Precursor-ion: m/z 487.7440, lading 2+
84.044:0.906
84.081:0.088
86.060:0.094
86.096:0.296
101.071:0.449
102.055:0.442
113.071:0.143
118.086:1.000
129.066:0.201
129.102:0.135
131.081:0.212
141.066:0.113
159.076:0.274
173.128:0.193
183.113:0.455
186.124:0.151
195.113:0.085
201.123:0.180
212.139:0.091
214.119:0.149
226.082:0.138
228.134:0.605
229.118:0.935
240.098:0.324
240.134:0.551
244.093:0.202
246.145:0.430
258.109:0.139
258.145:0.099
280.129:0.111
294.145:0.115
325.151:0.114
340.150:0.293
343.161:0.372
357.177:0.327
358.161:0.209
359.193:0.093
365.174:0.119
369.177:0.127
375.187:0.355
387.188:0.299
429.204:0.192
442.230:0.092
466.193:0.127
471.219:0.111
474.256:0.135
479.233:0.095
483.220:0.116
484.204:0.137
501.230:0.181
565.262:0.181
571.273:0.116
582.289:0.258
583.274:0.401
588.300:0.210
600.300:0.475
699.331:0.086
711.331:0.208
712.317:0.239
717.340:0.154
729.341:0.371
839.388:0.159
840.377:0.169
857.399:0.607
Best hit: GTVENVEQV [firm]
Elemental formula: C40H67N11O17 | Mass error: +1.9 ppm | Bond coverage: 7 of 8 | From protein: Insulin-like growth factor 2 mRNA-binding protein 2 (IGF2BP2, Q9Y6M1) | Taxon: Homo sapiens | Precursor neutral mass: 973.473 Da
Annotation:
m/z 84.044: immonium E-18
m/z 101.071: immonium Q
m/z 102.055: immonium E
m/z 118.086: y1
m/z 131.081: a2
m/z 141.066: b2-18
m/z 159.076: b2
m/z 173.128: TV-28 internal
m/z 183.113: TV-18 internal
m/z 186.124: NV-28 internal
m/z 201.123: TV internal
m/z 214.119: NV internal
m/z 226.082: EN-18 internal
m/z 228.134: y2-18
m/z 229.118: y2-17
m/z 240.098: EQ-18 internal
m/z 240.134: b3-18
m/z 244.093: EN internal
m/z 246.145: y2
m/z 258.109: EQ internal
m/z 258.145: b3
m/z 325.151: VEN-18 internal
m/z 343.161: VEN internal
m/z 357.177: y3-18
m/z 358.161: y3-17
m/z 359.193: a4
m/z 369.177: b4-18
m/z 375.187: y3
m/z 387.188: b4
m/z 442.230: VENV internal
m/z 471.219: NVEQ internal
m/z 474.256: y4
m/z 479.233: parent-17^2
m/z 483.220: b5-18
m/z 484.204: b5-17
m/z 501.230: b5
m/z 571.273: y5-17
m/z 582.289: b6-18
m/z 583.274: b6-17
m/z 588.300: y5
m/z 600.300: b6
m/z 699.331: y6-18
m/z 711.331: b7-18
m/z 712.317: b7-17
m/z 717.340: y6
m/z 729.341: b7
m/z 839.388: b8-18
m/z 840.377: b8-17
m/z 857.399: b8

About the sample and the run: The sample derives from Homo sapiens. Sample conditions: run type: fraction series; strain: SK-N-MC expressing HLA-A*02:01; material: cells; health: Ewing sarcoma; treatment: interferon gamma; dose: 100 IU/mL; time: 24 h; extract: HLA class I peptides (bb7.2 immunoprecipitation); fraction: 1. The experiment did not involve protease digestion of the sample. MS2 spectra: HCD, acquired on Orbitrap Fusion.